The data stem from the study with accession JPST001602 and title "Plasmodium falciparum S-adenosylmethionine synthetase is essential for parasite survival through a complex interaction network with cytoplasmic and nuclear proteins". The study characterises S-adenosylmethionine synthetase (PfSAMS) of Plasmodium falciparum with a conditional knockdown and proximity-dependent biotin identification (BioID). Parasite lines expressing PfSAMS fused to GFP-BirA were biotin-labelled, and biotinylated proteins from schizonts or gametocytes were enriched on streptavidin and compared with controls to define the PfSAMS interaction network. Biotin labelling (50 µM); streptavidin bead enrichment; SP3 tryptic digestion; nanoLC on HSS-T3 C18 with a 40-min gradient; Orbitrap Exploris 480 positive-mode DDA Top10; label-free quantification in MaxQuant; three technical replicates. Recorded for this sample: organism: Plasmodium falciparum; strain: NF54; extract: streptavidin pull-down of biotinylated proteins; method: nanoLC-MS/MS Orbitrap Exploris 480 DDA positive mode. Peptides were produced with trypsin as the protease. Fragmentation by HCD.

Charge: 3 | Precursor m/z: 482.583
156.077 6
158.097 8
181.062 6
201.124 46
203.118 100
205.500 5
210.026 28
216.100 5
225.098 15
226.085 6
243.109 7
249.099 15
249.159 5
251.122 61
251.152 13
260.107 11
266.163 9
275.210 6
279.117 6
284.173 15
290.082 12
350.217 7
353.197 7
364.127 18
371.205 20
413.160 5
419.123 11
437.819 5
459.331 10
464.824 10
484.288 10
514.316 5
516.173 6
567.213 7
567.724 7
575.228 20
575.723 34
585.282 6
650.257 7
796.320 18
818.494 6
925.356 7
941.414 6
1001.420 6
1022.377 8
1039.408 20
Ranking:
1) C(cam)EEPLTQEAIKK (prob. 90%)
Share of listed intensity explained: 8%
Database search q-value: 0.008
Fragment assignments:
- y(2), 275.210
- b(2), 290.082
- b(3), 419.123
- y(4), 459.331
- y(9)^2, 514.316
- b(4), 516.173